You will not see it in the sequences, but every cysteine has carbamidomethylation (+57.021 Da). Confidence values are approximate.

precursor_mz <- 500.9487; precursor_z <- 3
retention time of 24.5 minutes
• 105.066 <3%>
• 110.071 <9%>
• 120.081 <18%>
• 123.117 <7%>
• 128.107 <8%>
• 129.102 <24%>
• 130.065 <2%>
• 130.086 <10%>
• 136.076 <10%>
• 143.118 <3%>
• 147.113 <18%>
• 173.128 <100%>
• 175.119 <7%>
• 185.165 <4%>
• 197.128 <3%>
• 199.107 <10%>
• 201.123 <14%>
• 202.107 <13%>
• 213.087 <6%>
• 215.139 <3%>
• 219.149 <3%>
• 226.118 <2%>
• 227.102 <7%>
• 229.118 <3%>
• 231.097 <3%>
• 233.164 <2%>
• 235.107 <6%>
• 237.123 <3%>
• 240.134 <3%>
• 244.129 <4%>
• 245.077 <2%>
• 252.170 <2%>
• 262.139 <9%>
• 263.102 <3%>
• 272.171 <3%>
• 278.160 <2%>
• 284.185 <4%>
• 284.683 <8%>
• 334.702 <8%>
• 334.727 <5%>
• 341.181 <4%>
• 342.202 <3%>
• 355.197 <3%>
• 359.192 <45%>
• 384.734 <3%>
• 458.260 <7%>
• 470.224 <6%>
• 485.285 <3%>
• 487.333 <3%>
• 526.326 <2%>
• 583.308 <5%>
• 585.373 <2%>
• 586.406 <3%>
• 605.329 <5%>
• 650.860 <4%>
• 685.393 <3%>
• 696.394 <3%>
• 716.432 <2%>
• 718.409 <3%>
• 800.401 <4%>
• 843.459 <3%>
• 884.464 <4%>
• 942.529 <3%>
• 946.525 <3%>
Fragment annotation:
- 120.08: immonium F
- 129.10: y1-H2O
- 130.09: y1-NH3
- 147.11: y1
- 173.13: a2
- 197.13: int. VP
- 199.11: int. PE-CO
- 201.12: b2
- 213.09: int. PD
- 227.10: int. PE
- 229.12: int. DI
- 244.13: y2-H2O
- 262.14: y2
- 278.16: b5^2+
- 341.18: y3-H2O
- 342.20: int. DIL
- 355.20: int. PEK
- 359.19: y3
- 458.26: y4
- 470.22: int. PEKD
- 583.31: int. PEKDI
- 605.33: y5
- 650.86: y11^2+
- 696.39: int. PEKDIL
- 718.41: y6
- 946.53: y8
Plausible peptides:
* SIPEKDILFVPDK	0.99
Formula: C70H113N15O21; Error: +0.5 ppm; Backbone bonds with an ion: 8 of 12; Order not fixed by the main ion series: S1-I2, P3-K5, D6-I7

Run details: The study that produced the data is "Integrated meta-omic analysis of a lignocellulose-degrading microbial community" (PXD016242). Conditions of this sample: organism: SEM1b microbial consortium (Ruminiclostridium thermocellum, Coprothermobacter proteolyticus, Methanothermobacter thermautotrophicus and others); material: cells from culture; medium: spruce cellulose medium; time: 13 h. Proteolytic enzyme: trypsin. Recorded with HCD fragmentation (instrument: Q Exactive).